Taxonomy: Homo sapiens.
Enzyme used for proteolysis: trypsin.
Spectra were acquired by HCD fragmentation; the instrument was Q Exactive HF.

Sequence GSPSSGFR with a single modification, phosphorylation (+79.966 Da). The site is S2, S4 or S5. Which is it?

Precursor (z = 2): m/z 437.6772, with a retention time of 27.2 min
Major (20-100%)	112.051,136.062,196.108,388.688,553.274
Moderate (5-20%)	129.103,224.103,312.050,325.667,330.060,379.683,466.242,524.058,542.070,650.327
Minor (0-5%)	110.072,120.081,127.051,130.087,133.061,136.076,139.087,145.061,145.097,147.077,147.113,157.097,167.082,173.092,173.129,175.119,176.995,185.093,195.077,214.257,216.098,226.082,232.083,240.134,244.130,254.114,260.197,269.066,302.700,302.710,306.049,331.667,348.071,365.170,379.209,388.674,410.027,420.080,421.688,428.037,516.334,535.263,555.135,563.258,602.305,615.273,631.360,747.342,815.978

The assignment to S2 agrees with y6(2+) at 325.667, y5 at 553.274 and y6 at 650.327, while the assignment to S4 does not. Putting the modification on S2 matches y6(2+) at 325.667, y4 at 466.242 and y5 at 553.274; putting it on S5 does not. Site assignment: S2 (GS(+79.97)PSSGFR).

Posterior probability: 0.99
Assignments: parent-98(2+) 388.688; y5 553.274; y4 466.242; b3-98 224.103; y6(2+) 325.667; y6 650.327; y1 175.119; b2-98 127.051; y3 379.209; immonium F 120.081; y5-18 535.263